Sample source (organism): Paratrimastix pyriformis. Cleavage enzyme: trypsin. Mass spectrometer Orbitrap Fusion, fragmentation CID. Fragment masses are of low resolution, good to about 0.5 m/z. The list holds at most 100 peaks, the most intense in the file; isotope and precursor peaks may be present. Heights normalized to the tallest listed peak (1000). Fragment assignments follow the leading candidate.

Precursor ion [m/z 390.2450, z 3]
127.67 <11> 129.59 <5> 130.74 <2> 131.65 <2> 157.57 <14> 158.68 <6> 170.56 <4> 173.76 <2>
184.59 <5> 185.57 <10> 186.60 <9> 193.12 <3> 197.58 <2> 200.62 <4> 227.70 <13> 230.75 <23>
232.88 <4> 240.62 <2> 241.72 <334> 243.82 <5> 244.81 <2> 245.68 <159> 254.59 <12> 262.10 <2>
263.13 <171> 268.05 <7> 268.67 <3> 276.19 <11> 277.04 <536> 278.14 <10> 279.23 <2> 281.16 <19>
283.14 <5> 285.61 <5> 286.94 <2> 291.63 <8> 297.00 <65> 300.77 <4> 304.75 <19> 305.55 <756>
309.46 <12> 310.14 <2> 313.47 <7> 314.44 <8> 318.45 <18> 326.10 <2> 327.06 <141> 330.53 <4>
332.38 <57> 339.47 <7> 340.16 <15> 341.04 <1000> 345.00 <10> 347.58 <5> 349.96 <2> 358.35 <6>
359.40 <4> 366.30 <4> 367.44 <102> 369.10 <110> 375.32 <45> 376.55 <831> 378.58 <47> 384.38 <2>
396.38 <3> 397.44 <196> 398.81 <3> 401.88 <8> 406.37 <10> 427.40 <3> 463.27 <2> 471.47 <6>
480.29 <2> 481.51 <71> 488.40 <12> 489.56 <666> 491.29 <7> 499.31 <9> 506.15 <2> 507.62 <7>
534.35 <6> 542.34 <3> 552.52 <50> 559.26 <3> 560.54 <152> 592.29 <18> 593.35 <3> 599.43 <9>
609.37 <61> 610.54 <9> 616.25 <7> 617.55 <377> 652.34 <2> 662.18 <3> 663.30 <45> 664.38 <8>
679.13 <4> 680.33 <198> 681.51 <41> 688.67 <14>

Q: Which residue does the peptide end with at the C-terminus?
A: It is lysine (K).

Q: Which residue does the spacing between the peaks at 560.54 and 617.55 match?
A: A residue mass of 57.02, that of glycine (G), matches the observed gap of 57.01.

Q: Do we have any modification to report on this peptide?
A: Yes, this peptide carries a TMT 6/10/11-plex tag on the N-terminus and a TMT 6/10/11-plex tag on K7.

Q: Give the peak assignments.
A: y_1 +K(tmt) = 376.55, y_2 +L = 489.56, y_2^2+ = 245.68, y_3 +A = 560.54, y_4 +G = 617.55, b_1 +(tmt)-H = 367.44, b_2 +N = 481.51, b_3 +A = 552.52, b_3^2+ = 277.04, b_4 +G = 609.37, b_4^2+ = 305.55, b_5^2+ +A = 341.04, b_6^2+ +L = 397.44, b_4 isotope = 610.54

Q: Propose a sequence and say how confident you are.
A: (tmt)-HNAGALK(tmt)
How sure: 99%